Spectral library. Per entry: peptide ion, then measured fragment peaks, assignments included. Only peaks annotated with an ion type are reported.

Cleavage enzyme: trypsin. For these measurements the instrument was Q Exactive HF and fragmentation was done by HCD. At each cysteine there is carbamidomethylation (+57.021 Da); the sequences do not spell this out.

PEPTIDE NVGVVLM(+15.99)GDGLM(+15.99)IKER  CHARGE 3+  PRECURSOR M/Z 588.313
1181.5623 = 66 <y10>
1117.5612 = 184 <y10-CH4SO>
1034.5306 = 242 <y9>
970.5323 = 191 <y9-CH4SO>
862.4758 = 81 <y7>
798.4874 = 165 <y7-CH4SO>
692.3717 = 62 <y5>
628.3792 = 59 <y5-CH4SO>
591.2858 = 38 <y10++>
559.2894 = 52 <y10-CH4SO++>
545.3412 = 42 <y4>
432.2567 = 82 <y3>
304.1630 = 56 <y2>
271.1391 = 189 <b3>
261.1246 = 36 <LM(+15.99) internal>
256.1661 = 351 <VGV internal>
214.1187 = 472 <b2>
213.1599 = 45 <VL internal>
199.1436 = 39 <VV internal>
197.0918 = 74 <b2-NH3>
186.1242 = 999 <a2>
185.1649 = 147 <VL-CO internal>
175.1191 = 159 <y1>
157.0972 = 148 <VG internal>
129.1024 = 139 <VG-CO internal>
Posterior probability: 99%

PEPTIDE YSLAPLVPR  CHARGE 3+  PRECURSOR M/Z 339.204
581.3753 = 23 <y5>
532.2761 = 68 <b5>
484.3219 = 111 <y4>
435.2249 = 146 <b4>
417.2107 = 108 <b4-H2O>
371.2404 = 391 <y3>
272.1719 = 999 <y2>
255.1447 = 189 <y2-NH3>
254.1621 = 80 <y2-H2O>
211.1435 = 47 <PL internal>
201.1230 = 110 <SL internal>
183.1490 = 92 <PL-CO internal>
175.1192 = 707 <y1>
173.1293 = 99 <SL-CO internal>
158.0929 = 61 <y1-NH3>
136.5894 = 27 <y2++>
112.0873 = 22 <imm. R-NH3>
86.0970 = 445 <imm. L/I>
72.0815 = 490 <imm. V>
Posterior probability: 98%

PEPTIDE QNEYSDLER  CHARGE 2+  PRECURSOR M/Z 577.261
1025.4500 = 84 <y8>
911.4053 = 246 <y7>
782.3707 = 438 <y6>
619.3069 = 999 <y5>
568.2546 = 214 <p-H2O++>
532.2700 = 223 <y4>
417.2467 = 590 <y3>
355.1240 = 177 <b3-NH3>
354.1385 = 81 <b3-H2O>
304.1613 = 139 <y2>
243.1088 = 62 <b2>
226.0819 = 219 <b2-NH3>
225.0984 = 187 <b2-H2O>
175.1188 = 517 <y1>
136.0759 = 496 <imm. Y>
102.0557 = 259 <imm. E>
101.0715 = 88 <a1>
86.0972 = 222 <imm. L/I>
84.0452 = 289 <imm. E-H2O>
Posterior probability: 99%